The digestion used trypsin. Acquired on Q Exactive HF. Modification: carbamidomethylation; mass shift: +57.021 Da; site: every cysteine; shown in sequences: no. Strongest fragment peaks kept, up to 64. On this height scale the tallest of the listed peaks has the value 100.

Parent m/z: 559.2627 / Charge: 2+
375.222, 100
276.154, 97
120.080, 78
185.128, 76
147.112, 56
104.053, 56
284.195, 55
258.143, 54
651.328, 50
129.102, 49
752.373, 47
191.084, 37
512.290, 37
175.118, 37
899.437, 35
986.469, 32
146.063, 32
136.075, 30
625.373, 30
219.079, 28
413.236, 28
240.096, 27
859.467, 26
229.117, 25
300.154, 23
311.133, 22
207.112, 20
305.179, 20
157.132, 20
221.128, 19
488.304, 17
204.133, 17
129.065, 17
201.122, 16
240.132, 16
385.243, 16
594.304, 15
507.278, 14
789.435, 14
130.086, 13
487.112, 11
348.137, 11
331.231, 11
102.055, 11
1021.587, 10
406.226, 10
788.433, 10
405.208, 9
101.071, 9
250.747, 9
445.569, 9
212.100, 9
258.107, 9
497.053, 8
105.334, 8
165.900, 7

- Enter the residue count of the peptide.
  The peptide is 11 residues long.

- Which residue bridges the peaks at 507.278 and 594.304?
  The gap comes to 87.026. The residue that fits is serine (S), residue mass 87.032.

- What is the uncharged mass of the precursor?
  With 1.00728 as the proton mass, (m/z − 1.00728) × 2 = 1116.511 Da.

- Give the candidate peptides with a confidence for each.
  MSFTGSTTTGK, 0.99

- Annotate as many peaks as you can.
  imm(M): 104.053
imm(F): 120.080
y1-H2O: 129.102
y1-NH3: 130.086
y1: 147.112
a2: 191.084
y2: 204.133
b2: 219.079
y3: 305.179
b3-H2O: 348.137
y4: 406.226
y5: 507.278
y6: 594.304
y7: 651.328
y8: 752.373
y9: 899.437
y10: 986.469